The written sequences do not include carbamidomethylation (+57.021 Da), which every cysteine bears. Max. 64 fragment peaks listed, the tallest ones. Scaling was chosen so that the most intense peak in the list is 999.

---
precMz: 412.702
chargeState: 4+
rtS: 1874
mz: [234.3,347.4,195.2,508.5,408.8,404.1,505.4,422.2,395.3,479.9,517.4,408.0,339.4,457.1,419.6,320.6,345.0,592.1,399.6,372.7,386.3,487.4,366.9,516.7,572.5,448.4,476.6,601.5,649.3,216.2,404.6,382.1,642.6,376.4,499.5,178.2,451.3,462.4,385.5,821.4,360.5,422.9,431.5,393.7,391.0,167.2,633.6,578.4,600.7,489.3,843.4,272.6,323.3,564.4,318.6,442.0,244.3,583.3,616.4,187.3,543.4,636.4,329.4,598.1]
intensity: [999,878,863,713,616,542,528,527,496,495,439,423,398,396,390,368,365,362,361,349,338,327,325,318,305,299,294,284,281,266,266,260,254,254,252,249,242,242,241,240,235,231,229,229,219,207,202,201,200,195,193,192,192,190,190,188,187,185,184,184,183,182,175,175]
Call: GHKGYYHDGQGTLSK - very high
Modified residues: none; Cleavages seen: 10 of 14; Taxon: Pogona vitticeps; Observed mass: 1646.779 Da
Assigned peaks: 167.2 = a2+; 195.2 = b2+; 216.2 = y2-H2O+; 234.3 = y2+; 320.6 = b8+++; 323.3 = b3+; 339.4 = b9+++; 347.4 = y3+; 422.2 = b7++; 448.4 = y4+; 479.9 = b8++; 499.5 = b9-H2O++; 505.4 = y5+; 508.5 = b9++; 543.4 = b5+; 572.5 = b10++; 616.4 = y6-NH3+; 633.6 = y6+; 642.6 = b12-H2O++; 843.4 = b7+

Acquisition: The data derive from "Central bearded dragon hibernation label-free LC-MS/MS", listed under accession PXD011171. The material is from Pogona vitticeps. Protein cleavage by trypsin. Recorded on Orbitrap Fusion Lumos. Expect fragment mass errors of up to 0.5 m/z.